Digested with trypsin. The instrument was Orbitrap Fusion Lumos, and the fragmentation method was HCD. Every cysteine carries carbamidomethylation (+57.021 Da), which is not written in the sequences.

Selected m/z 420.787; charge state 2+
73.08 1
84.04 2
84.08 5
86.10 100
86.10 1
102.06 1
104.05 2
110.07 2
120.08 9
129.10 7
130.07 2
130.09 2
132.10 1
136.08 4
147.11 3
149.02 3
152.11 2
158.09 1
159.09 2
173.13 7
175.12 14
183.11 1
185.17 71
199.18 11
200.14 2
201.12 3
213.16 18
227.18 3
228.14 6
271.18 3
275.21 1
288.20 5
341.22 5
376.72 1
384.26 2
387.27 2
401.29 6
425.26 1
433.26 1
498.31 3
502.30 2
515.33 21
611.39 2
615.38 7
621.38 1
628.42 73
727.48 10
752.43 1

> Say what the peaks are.
| m/z | ion |
|---|---|
| 175.12 | y1 |
| 288.20 | y2 |
| 401.29 | y3 |
| 515.33 | y4 |
| 628.42 | y5 |
| 727.48 | y6 |
| 213.16 | b2 |
| 158.09 | y1-17 |
| 271.18 | y2-17 |
| 384.26 | y3-17 |
| 498.31 | y4-17 |
| 611.39 | y5-17 |
| 185.17 | a2 |
| 199.18 | int(LI-28) |
| 200.14 | int(LN-28) |
| 227.18 | int(LI) |
| 228.14 | int(LN) |
| 341.22 | int(LNL) |
| 86.10 | imm. L/I |

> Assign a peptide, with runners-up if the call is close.
- LVLNLIR [99%]